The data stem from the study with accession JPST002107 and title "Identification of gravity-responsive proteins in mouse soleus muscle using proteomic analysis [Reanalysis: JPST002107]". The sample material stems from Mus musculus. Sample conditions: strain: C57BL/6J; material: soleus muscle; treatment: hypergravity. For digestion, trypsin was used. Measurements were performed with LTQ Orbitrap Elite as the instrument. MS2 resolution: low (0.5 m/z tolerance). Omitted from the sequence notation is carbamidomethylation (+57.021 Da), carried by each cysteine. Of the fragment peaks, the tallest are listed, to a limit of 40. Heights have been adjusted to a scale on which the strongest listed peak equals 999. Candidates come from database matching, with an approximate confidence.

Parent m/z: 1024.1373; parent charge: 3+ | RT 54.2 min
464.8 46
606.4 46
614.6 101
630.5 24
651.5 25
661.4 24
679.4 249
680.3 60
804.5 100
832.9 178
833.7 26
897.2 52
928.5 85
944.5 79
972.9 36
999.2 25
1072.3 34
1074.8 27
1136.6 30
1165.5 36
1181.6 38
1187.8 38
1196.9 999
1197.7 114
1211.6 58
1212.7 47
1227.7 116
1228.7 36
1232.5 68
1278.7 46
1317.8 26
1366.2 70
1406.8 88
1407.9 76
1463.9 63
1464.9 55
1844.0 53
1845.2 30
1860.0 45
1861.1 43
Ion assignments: [(630.5, "y6"), (928.5, "y10"), (464.8, "y10++"), (1227.7, "y13"), (614.6, "y13++"), (804.5, "y17++"), (832.9, "y18++"), (897.2, "y19++"), (1196.9, "y25++"), (679.4, "b8"), (1074.8, "b12"), (1278.7, "b14"), (1406.8, "b15"), (1463.9, "b16"), (1844.0, "b20"), (1072.3, "b23++"), (661.4, "b8-H2O"), (651.5, "a8"), (680.3, "b8 isotope"), (1228.7, "y13 isotope"), (1407.9, "b15 isotope"), (1464.9, "b16 isotope"), (1845.2, "b20 isotope")]
Top candidate: GLP(+15.99)GPP(+15.99)GAP(+15.99)GPQGFQGPPGEP(+15.99)GEPGGSGP(+15.99)MGPR, 0.20; else GLP(+15.99)GP(+15.99)PGAP(+15.99)GPQGFQGPPGEP(+15.99)GEP(+15.99)GGSGPMGPR, 0.10
Same sequence; the site is what is uncertain.
Observed mass: 3069.390 Da